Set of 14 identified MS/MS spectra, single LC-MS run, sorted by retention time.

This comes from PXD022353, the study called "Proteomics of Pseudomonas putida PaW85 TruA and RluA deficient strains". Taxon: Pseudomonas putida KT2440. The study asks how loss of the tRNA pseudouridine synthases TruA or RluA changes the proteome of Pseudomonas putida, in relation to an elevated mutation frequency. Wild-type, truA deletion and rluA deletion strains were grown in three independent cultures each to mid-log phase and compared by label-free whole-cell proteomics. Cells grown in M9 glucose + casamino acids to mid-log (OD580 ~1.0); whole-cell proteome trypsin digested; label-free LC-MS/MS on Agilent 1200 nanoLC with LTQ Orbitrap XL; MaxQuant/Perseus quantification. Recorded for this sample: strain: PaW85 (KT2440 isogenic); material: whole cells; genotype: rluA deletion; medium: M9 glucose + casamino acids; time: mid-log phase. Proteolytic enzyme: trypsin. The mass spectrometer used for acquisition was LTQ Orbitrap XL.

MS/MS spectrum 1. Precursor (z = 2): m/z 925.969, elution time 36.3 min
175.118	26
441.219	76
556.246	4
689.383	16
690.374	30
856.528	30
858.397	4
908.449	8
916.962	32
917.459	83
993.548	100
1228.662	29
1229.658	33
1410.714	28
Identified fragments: 175.12 -> y1, 441.22 -> y3, 556.25 -> y4, 690.37 -> y12^2, 858.40 -> b8, 916.96 -> p-18^2, 917.46 -> p-17^2, 993.55 -> y8, 1410.71 -> b13
Best hit: LNEDSNGKPLKVDHER
How sure: very likely, 90%

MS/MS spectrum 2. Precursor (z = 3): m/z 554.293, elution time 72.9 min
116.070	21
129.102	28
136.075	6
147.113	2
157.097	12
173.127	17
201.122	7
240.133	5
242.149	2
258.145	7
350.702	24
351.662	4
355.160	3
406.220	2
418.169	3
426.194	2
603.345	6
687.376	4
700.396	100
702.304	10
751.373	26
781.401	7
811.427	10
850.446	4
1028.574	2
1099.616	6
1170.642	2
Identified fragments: 129.10 -> a2, 136.08 -> imm. Y, 147.11 -> y1, 157.10 -> b2, 173.13 -> int. SL-28, 201.12 -> int. SL, 242.15 -> int. LQ, 350.70 -> y7^2, 355.16 -> int. PGAE, 406.22 -> y8-17^2, 426.19 -> int. PGAEA, 603.35 -> y6, 700.40 -> y7, 781.40 -> y16^2, 811.43 -> y8-17, 1028.57 -> y10, 1099.62 -> y11, 1170.64 -> y12
Best hit: VGGNYAASLQPGAEAKK
How sure: near certain, 99%

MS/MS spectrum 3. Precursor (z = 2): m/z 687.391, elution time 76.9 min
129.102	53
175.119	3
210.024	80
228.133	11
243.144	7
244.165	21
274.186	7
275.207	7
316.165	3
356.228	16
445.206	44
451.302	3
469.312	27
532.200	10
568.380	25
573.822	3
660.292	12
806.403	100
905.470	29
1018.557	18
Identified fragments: 129.10 -> y1-18, 228.13 -> b2, 243.14 -> int. NK, 275.21 -> y2, 356.23 -> b3, 451.30 -> b4-18, 469.31 -> b4, 532.20 -> int. PGDFD, 568.38 -> b5, 573.82 -> y10^2, 660.29 -> int. PGDFDK, 806.40 -> y7, 905.47 -> y8, 1018.56 -> y9
Best hit: INKLVPGDFDKK
How sure: very likely, 90%

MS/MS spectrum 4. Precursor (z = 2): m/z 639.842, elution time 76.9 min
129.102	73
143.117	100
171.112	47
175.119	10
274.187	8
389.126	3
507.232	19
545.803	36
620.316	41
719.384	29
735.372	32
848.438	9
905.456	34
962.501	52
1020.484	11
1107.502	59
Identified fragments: 175.12 -> y1, 274.19 -> y2, 545.80 -> y11^2, 735.37 -> y7, 962.50 -> y10
Best hit: STKGGIGFGAEVR
How sure: very likely, 90%

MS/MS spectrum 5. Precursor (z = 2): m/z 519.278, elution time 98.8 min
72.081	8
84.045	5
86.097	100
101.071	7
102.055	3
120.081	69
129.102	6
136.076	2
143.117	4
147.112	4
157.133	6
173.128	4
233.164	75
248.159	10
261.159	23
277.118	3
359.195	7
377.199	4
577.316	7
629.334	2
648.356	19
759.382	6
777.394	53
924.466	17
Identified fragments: 84.05 -> imm. E-18, 86.10 -> imm. L/I, 102.06 -> imm. E, 120.08 -> imm. F, 129.10 -> y1-18, 147.11 -> y1, 233.16 -> a2, 248.16 -> y2, 261.16 -> b2, 277.12 -> int. FE, 377.20 -> y3, 577.32 -> y5, 648.36 -> y6, 759.38 -> y7-18, 777.39 -> y7, 924.47 -> y8
Best hit: LFEASIETK
How sure: near certain, 99%

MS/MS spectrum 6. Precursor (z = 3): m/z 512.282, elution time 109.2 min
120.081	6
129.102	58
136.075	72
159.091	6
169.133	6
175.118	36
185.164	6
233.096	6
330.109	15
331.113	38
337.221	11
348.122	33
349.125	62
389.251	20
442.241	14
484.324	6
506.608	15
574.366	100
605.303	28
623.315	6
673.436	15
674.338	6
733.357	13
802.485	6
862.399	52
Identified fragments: 136.08 -> imm. Y, 175.12 -> y1, 337.22 -> y6^2, 389.25 -> y3, 442.24 -> b4, 506.61 -> p-17^3, 574.37 -> y5, 605.30 -> b5, 673.44 -> y6, 733.36 -> b6, 802.49 -> y7, 862.40 -> b7
Best hit: DRGLYQEVGKLTR
How sure: near certain, 99%

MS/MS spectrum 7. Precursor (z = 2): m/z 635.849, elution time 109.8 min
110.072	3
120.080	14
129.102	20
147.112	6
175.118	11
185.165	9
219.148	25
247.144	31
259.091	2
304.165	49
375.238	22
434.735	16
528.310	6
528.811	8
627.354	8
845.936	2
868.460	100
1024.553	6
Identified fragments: 120.08 -> imm. F, 175.12 -> y1, 219.15 -> a2, 247.14 -> b2, 304.17 -> b3, 434.74 -> y10^2, 627.35 -> y7, 868.46 -> y10, 1024.55 -> y12
Best hit: FVGVPGSPGAAVGR
How sure: very likely, 90%

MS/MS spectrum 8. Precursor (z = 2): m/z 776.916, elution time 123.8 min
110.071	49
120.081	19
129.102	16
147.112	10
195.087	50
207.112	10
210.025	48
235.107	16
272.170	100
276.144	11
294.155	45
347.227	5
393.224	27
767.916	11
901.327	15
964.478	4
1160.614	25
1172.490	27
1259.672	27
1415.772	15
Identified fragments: 110.07 -> imm. H, 129.10 -> y1-18, 147.11 -> y1, 195.09 -> b2, 276.14 -> b3-18, 294.16 -> b3, 347.23 -> y3, 393.22 -> b4, 767.92 -> p-18^2, 964.48 -> b9, 1160.61 -> y10, 1259.67 -> y11, 1415.77 -> y13
Best hit: HGVVSQEQVLESLK
How sure: near certain, 99%

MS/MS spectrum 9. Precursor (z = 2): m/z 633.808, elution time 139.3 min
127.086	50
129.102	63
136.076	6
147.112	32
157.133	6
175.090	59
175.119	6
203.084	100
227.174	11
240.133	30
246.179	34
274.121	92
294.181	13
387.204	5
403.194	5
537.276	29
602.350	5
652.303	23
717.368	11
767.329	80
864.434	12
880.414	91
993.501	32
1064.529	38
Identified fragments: 136.08 -> imm. Y, 175.09 -> a2, 175.12 -> y1, 203.08 -> b2, 227.17 -> int. LL, 274.12 -> b3, 387.20 -> b4, 537.28 -> y4, 652.30 -> y5, 767.33 -> y6, 880.41 -> y7, 993.50 -> y8, 1064.53 -> y9
Best hit: AMALLDDYAQR
How sure: near certain, 99%

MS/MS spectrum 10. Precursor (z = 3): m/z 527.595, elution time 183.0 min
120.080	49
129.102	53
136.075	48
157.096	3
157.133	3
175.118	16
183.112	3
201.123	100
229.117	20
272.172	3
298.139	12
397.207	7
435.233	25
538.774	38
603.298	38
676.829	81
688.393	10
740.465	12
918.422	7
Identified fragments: 120.08 -> imm. F, 136.08 -> imm. Y, 175.12 -> y1, 201.12 -> a2, 229.12 -> b2, 272.17 -> y2, 435.23 -> y3, 538.77 -> y9^2, 603.30 -> y10^2, 676.83 -> y11^2
Best hit: DLFEAIERGDYPR
How sure: near certain, 99%

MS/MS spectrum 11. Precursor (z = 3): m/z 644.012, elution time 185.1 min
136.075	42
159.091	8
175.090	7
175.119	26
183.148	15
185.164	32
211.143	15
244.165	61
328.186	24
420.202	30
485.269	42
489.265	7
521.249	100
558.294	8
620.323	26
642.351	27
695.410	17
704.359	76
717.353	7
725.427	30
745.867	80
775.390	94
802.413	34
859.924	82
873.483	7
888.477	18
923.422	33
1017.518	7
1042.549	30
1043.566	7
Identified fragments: 244.17 -> y2, 485.27 -> b5, 489.27 -> y5, 558.29 -> int. PLFAE, 695.41 -> b7, 704.36 -> y7, 775.39 -> y8, 888.48 -> y9, 1017.52 -> y10, 1042.55 -> b10
Best hit: GKDAIPLFAELASQSSAPK
How sure: very likely, 90%

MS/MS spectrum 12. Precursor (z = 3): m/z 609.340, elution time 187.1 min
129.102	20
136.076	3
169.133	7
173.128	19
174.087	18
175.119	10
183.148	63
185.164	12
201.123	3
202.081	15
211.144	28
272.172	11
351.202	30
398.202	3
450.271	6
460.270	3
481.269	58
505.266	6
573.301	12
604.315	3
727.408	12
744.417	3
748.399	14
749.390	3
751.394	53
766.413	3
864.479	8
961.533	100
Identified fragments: 129.10 -> y1-18, 136.08 -> imm. Y, 173.13 -> int. TV-28, 174.09 -> a2, 183.15 -> int. PI-28, 201.12 -> int. TV, 202.08 -> b2, 211.14 -> int. PI, 398.20 -> b4, 460.27 -> y4, 481.27 -> y8^2, 573.30 -> int. PIYQA, 748.40 -> b8-18, 751.39 -> y6, 766.41 -> b8, 864.48 -> y7, 961.53 -> y8
Best hit: NSPVPIGTVPIYQALEK
How sure: very likely, 90%

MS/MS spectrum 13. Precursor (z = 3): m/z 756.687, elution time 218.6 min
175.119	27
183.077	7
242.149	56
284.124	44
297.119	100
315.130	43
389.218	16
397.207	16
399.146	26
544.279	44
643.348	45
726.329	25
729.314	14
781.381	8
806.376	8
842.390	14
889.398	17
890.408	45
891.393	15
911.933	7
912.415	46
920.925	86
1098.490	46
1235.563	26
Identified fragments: 175.12 -> y1, 183.08 -> b2-18, 297.12 -> b3-18, 315.13 -> b3, 726.33 -> y11-18^2, 781.38 -> y6, 806.38 -> y13^2, 911.93 -> y16-18^2, 912.42 -> y7, 920.93 -> y16^2, 1098.49 -> y8, 1235.56 -> y9
Best hit: EANLGTAAAAYHWMSELYNR
How sure: very likely, 90%

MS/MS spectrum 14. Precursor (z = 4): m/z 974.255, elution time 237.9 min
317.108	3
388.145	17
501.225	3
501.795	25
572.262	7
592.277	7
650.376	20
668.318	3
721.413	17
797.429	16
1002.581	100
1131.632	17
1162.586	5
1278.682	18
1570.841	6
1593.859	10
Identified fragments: 317.11 -> b3, 388.15 -> b4, 501.23 -> b5, 501.80 -> y10^2, 572.26 -> b6, 592.28 -> int. PFAFE, 650.38 -> y6, 668.32 -> b7-17, 721.41 -> y7, 797.43 -> y15^2, 1002.58 -> y10, 1131.63 -> y11, 1162.59 -> y21^2, 1278.68 -> y12, 1570.84 -> b15, 1593.86 -> y15
Best hit: NSDALALIDESTVKLPYEQVNPFAFEPAIAPHVAAR
How sure: very likely, 90%